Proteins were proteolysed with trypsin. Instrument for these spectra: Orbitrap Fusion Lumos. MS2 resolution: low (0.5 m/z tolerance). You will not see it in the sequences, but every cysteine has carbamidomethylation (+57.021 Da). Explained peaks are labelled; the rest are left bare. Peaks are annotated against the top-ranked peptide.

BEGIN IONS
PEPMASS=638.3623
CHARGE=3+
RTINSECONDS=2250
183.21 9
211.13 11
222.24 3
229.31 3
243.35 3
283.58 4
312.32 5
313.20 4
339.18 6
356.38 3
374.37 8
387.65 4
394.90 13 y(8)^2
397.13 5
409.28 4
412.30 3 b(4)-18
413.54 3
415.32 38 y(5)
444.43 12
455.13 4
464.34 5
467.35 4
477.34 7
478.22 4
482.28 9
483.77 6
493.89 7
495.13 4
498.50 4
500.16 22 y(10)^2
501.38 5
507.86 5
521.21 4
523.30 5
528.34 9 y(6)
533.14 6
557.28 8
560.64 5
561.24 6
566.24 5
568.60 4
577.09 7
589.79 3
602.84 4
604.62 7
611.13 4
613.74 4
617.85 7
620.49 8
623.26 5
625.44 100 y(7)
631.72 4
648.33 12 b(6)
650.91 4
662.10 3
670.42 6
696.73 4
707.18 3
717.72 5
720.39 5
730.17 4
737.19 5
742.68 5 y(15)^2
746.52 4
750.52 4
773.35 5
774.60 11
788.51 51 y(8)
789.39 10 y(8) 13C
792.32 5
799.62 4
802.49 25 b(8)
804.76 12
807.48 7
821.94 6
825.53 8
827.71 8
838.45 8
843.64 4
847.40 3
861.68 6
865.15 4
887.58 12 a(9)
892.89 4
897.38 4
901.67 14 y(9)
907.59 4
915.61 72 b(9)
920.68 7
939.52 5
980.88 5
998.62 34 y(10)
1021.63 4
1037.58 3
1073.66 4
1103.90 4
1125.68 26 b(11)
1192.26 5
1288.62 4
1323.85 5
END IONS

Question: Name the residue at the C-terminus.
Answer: Lysine, written K.

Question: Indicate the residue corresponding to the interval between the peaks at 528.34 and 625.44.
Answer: Gap: 97.10 | Match: proline (P) | Residue mass: 97.05

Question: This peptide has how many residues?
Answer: Number of residues: 19.

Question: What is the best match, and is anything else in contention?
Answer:
1. LKGMFAPGLPLYPLPGGGK 0.99

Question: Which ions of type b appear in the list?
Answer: b6, b8, b9 and b11.

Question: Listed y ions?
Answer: y5, y6, y7, y8, y9, y10 and y15.

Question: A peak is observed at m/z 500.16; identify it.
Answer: The peak at m/z 500.16 comes from y(10)^2, that is, the last 10 residues (PLYPLPGGGK), charge 2+.

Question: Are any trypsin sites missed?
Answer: 1 found, after K2.